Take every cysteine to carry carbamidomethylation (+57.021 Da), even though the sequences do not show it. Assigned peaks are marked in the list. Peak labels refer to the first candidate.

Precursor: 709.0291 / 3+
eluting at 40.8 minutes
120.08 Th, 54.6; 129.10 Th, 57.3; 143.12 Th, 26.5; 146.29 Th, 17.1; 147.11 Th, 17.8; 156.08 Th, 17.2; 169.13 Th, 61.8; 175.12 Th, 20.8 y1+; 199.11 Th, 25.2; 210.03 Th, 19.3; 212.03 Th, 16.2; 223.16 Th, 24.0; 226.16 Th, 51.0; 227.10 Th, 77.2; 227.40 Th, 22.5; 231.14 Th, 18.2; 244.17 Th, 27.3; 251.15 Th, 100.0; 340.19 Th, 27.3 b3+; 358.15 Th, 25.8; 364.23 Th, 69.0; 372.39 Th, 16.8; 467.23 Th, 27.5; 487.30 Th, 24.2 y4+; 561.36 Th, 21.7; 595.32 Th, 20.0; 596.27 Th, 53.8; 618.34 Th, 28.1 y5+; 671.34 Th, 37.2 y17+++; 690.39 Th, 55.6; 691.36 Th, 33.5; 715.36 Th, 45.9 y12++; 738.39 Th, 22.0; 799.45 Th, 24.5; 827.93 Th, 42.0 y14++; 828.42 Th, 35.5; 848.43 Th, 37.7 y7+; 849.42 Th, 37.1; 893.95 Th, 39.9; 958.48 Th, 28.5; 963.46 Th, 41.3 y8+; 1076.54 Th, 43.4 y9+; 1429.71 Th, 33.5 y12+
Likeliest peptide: LPEMPKPQQLDTEMAQLR, very strong, 99%
Mods: none; Theoretical neutral mass: 2124.0707 Da; Mass error: -2.5 ppm; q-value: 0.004; Taxon: Escherichia coli; Observed mass: 2124.065 Da; Order not fixed by the main ion series: P2-E3, P5-K6, P7-Q9, T12-E13, A15-L17

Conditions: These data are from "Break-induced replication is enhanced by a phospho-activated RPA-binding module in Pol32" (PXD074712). Species in the dataset: Escherichia coli and Saccharomyces cerevisiae. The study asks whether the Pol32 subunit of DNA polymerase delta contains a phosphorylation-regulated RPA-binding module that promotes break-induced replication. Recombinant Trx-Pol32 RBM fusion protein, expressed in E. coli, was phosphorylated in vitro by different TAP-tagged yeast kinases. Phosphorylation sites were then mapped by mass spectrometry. Sample conditions: material: recombinant Trx-Pol32 RBM (aa 248-264) fusion protein expressed in E. coli; treatment: in vitro kinase reaction with TAP-tagged Cdc7. For digestion, trypsin was used. Instrument: Orbitrap Exploris 480 (fragmentation by HCD).